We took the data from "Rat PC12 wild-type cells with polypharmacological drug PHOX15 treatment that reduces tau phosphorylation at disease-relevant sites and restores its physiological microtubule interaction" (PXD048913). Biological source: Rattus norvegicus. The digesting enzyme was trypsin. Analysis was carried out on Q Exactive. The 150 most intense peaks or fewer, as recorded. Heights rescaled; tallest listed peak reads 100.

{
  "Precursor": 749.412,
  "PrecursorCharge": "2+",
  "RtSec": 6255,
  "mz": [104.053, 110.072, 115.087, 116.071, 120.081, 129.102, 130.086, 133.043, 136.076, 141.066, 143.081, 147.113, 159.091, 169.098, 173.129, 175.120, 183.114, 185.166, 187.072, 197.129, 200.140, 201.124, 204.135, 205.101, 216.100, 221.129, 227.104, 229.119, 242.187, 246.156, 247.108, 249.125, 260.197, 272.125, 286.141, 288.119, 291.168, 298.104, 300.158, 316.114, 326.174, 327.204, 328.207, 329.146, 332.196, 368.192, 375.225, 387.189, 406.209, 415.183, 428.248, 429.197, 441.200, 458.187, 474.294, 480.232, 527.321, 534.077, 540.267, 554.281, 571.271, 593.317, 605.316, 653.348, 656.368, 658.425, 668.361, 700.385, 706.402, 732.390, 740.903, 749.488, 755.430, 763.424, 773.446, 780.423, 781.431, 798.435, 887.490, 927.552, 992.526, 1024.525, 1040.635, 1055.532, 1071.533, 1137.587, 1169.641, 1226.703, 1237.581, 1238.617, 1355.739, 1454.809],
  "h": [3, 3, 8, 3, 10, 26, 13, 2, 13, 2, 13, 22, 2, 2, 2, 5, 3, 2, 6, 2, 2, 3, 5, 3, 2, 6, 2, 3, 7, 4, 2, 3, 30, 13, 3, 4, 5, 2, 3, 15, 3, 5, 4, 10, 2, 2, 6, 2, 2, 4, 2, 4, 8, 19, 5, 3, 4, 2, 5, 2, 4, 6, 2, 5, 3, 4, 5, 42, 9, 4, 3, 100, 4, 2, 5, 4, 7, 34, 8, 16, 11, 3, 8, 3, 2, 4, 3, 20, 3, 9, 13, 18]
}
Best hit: (+43.01)-VEGEIKVPEVDIK (prob. 0.90)
Matched intensity: 53%
Backbone bonds with an ion: 10 of 12
Assigned peaks:
| m/z | ion |
|---|---|
| 700.385 | y6 |
| 798.435 | b7 |
| 260.197 | y2 |
| 129.102 | y1-H2O |
| 147.113 | y1 |
| 1226.703 | y11 |
| 458.187 | b4 |
| 927.552 | y8 |
| 316.114 | int(EGE) |
| 130.086 | y1-NH3 |
| 272.125 | b2 |
| 1355.739 | y12 |
| 143.081 | b1 |
| 329.146 | b3 |
| 1238.617 | b11 |
| 115.087 | a1 |
| 1040.635 | y9 |
| 441.200 | int(PEVD) |
| 242.187 | y2-H2O |
| 187.072 | int(EG) |
| 375.225 | y3 |
| 474.294 | y4 |
| 571.271 | b5 |
| 429.197 | int(EGEI) |
| 780.423 | b7-H2O |
| 201.124 | int(EV-CO) |
| 740.903 | precursor-NH3^2 |
| 229.119 | int(EV) |
| 1024.525 | b9 |
| 300.158 | int(GEI) |
| 227.104 | int(PE) |
| 554.281 | int(PEVDI) |
| 298.104 | int(EGE-H2O) |
| 197.129 | int(VP) |
| 428.248 | int(GEIK) |